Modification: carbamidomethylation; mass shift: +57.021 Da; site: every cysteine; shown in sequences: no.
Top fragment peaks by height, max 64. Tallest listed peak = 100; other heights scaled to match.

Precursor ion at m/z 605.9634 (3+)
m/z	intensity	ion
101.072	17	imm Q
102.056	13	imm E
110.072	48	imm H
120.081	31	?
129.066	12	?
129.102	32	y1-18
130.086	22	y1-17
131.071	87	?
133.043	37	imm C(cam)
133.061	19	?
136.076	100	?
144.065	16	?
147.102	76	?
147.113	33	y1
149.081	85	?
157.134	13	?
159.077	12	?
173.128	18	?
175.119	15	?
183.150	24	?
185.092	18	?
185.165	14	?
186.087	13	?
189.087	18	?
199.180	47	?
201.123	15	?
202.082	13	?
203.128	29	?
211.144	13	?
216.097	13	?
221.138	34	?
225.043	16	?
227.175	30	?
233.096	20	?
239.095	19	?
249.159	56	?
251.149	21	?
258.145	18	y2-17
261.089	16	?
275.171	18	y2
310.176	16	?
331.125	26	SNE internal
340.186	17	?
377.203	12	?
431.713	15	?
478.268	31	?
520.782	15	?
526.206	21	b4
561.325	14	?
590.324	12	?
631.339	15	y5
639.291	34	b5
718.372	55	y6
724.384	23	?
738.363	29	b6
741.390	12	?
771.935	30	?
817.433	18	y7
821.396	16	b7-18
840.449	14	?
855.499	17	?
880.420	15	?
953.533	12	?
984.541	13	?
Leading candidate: DCIHLVTCVSNELQK
P(correct): 99%
Also possible: none in contention
Mods: only the fixed ones
Error: +1.6 ppm
Explained intensity: 28%
Bonds covered: 8 of 14
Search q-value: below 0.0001
Source protein: Uncharacterized protein (CHLRE_12g486650v5, A0A2K3D2F4)
Organism: Chlamydomonas reinhardtii
Measured neutral mass: 1814.868 Da
Order taken from the database: D1-H4, T7-C8, N11-L13

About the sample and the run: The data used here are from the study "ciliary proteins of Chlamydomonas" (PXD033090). Source organism: Chlamydomonas reinhardtii. Conditions of this sample: strain: 21gr (CC-1690, mt+); genotype: wild type; material: cilia. The proteins were cleaved with trypsin. Fragment spectra were generated by HCD and measured on Q Exactive HF.